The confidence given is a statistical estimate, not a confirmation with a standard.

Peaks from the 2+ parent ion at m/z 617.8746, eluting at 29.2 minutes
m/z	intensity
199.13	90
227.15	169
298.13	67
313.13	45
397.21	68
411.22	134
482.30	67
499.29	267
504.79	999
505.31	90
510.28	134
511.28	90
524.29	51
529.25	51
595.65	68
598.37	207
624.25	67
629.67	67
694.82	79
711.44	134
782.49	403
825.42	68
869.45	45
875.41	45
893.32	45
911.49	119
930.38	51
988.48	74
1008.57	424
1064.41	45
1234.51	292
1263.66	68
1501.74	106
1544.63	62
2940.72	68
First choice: LIPEALVPVQR (0.99)
PTMs: none; Mass error: -8.0 ppm; Share of listed intensity explained: 62%; Cleavages seen: 6 of 10
Identified fragments: {"298.13": "int. PEA", "411.22": "int. IPEA", "499.29": "y4", "504.79": "y9++", "510.28": "int. PEALV", "511.28": "int. PEALV M+1", "524.29": "b5", "598.37": "y5", "711.44": "y6", "782.49": "y7", "911.49": "y8", "1008.57": "y9"}

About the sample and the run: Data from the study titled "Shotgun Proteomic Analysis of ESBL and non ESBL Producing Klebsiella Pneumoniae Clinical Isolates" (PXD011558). The analysed material came from Klebsiella pneumoniae subsp. pneumoniae KP5-1. Cleaved with trypsin. Source instrument: TripleTOF 5600.